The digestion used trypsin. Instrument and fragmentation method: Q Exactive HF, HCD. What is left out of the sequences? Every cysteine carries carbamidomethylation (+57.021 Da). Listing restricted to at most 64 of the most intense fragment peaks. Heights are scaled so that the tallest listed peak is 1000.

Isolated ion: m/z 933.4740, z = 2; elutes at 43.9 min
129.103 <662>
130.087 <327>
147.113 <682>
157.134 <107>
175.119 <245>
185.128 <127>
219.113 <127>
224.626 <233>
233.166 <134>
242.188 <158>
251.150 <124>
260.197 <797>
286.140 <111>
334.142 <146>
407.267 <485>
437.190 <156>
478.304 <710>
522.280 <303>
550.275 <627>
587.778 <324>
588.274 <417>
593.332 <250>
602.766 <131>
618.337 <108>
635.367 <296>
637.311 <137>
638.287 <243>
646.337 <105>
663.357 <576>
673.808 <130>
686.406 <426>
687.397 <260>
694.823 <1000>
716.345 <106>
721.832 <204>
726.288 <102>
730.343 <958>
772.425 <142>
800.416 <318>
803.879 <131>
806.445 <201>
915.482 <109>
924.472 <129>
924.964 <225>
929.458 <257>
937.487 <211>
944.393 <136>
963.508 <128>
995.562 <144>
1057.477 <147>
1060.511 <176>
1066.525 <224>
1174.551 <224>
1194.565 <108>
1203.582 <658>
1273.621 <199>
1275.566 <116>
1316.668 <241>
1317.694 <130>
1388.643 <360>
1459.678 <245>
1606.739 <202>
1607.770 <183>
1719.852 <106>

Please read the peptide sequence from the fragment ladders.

The precursor at m/z 933.4740, charge 2+, has a neutral mass of 1864.933 Da.

y series from the C-terminal end, starting value H2O + H+ (19.018):
y1 147.113: +128.095 = K
y2 260.197: +113.084 = L/I
y3 407.267: +147.070 = F
y4 478.304: +71.037 = A
y5 593.332: +115.028 = D
y7 806.445: +213.113 = perhaps G + R, or N + V (order unknown)
y8 937.487: +131.042 = M
y9 1066.525: +129.038 = E
y10 1203.582: +137.057 = H
y11 1316.668: +113.086 = L/I
Interval from the last y ion to the full peptide (MH+): 549.27 = residues not identified by this step

For the b series, read from the N-terminus and start from a proton (1.007):
b2 185.128: +184.121 = perhaps A + L/I (order unknown)
b? 550.275: +365.147 = residues not identified by this step
b? 663.357: +113.082 = L/I
b? 800.416: +137.059 = H
b? 929.458: +129.042 = E
b? 1060.511: +131.053 = M
b? 1174.551: +114.040 = N
b? 1273.621: +99.070 = V
b? 1388.643: +115.022 = D
b? 1459.678: +71.035 = A
b? 1606.739: +147.061 = F
From the last b ion to the whole peptide (MH+ - H2O): 241.19 = perhaps K + L/I (order unknown)

These singly charged ions give only part of the sequence: (184.121 Da)(365.147 Da)LHEMNVDAFLK. Leu and Ile weigh the same, so both are written L.

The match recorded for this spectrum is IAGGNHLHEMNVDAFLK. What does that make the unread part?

Gap 184.121 -> IA (184.121)
Gap 365.147 -> GGNH (365.145)
Whole peptide: calculated 1864.925 Da, measured 1864.933.

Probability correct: 0.99
Labelled peaks:
129.10: y1-18
130.09: y1-17
147.11: y1
157.13: a2
185.13: b2
219.11: internal-AF
242.19: y2-18
251.15: internal-HL
260.20: y2
286.14: internal-VDA
334.14: internal-DAF
407.27: y3
478.30: y4
522.28: a6
550.28: b6
587.78: b11^2
588.27: b11^2 M+1
593.33: y5
635.37: a7
637.31: b12^2
646.34: b7-17
663.36: b7
694.82: b13^2
721.83: b14-17^2
730.34: b14^2
772.43: a8
800.42: b8
803.88: b15^2
806.45: y7
924.47: prec-18^2
924.96: prec-17^2
929.46: b9
937.49: y8
1060.51: b10
1066.53: y9
1174.55: b11
1203.58: y10
1273.62: b12
1316.67: y11
1388.64: b13
1459.68: b14
1606.74: b15
1607.77: y14-17
1719.85: b16